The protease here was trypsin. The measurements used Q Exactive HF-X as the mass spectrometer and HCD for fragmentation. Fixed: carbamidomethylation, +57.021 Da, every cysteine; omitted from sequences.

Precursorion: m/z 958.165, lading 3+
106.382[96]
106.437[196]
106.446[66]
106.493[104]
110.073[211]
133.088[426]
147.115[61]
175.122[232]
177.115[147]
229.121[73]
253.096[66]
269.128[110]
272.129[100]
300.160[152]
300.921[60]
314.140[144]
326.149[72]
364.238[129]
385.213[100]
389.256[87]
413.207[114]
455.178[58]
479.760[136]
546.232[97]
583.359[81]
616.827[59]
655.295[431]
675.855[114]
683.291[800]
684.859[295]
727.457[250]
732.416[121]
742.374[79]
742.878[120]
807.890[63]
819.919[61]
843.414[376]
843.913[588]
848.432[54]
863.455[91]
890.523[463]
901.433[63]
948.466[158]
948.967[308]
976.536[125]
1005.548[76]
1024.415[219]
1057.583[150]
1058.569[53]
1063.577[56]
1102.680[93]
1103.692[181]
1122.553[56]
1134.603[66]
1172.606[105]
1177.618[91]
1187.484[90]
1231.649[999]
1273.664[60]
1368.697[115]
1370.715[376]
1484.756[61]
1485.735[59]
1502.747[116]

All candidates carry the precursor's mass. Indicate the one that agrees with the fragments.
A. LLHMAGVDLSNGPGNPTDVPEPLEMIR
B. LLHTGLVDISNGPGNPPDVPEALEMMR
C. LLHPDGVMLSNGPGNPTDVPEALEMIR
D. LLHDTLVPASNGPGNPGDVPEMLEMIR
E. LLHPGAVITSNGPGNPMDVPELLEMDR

Choose C, LLHPDGVMLSNGPGNPTDVPEALEMIR.

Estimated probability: 99%
Interpreted peaks: 110.07: Imm-H, 175.12: y1, 269.13: int NGP, 272.13: int DGV, 314.14: int PTD, 326.15: int NGPG, 364.24: b3, 413.21: int PTDV, 479.76: y8++, 732.42: b7, 742.88: y13++, 819.92: y15++, 848.43: y16++, 863.46: b8, 948.97: y18++, 976.54: b9, 1057.58: y9, 1063.58: b10, 1172.61: y10, 1177.62: b11, 1273.66: y11, 1370.72: y12, 1484.76: y13, 1485.74: b15-NH3, 1502.75: b15